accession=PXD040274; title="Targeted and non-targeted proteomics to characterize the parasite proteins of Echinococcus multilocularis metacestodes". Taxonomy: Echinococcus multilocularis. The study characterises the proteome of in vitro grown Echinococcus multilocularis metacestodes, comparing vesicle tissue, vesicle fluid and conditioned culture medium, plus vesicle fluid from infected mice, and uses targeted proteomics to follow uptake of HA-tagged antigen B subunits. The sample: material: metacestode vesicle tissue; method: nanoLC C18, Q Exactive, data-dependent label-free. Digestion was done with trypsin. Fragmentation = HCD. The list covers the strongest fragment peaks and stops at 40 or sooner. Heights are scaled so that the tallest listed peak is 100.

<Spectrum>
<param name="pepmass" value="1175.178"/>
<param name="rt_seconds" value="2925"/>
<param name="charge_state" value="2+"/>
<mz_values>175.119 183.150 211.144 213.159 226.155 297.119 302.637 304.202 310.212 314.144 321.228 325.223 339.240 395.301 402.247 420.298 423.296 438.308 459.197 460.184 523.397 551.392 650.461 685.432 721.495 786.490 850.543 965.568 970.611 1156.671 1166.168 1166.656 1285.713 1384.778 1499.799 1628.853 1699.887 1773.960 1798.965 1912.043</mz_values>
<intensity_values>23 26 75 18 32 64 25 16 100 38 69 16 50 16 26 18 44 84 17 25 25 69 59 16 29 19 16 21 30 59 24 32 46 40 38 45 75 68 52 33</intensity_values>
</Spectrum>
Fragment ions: [(175.119, "y1"), (183.150, "int. PL-CO"), (211.144, "int. PL"), (213.159, "int. LV"), (226.155, "b2"), (310.212, "int. PLV"), (321.228, "b3-H2O"), (339.240, "b3"), (402.247, "y3"), (420.298, "b4-H2O"), (423.296, "int. PLVI"), (438.308, "b4"), (523.397, "a5"), (551.392, "b5"), (650.461, "b6"), (685.432, "y6"), (721.495, "b7"), (786.490, "y7"), (850.543, "b8"), (965.568, "b9"), (970.611, "y9"), (1156.671, "y11"), (1166.168, "precursor-H2O²⁺"), (1166.656, "precursor-NH3²⁺"), (1285.713, "y12"), (1384.778, "y13"), (1499.799, "y14"), (1628.853, "y15"), (1699.887, "y16"), (1798.965, "y17"), (1912.043, "y18")]
Likeliest peptide: KPLVIVAEDVEGEALTALVLNR [99%]
Calculated mass: 2348.3315 Da | Cleavages seen: 15 of 21 | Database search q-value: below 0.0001 | Protein: Heat shock protein 60 (EmuJ_001190900, A0A068XUP7) | Location: 265-286 | Species: Echinococcus multilocularis | Order taken from the database: K1-P2, G12-E13, A14-L15, A17-V19, L20-N21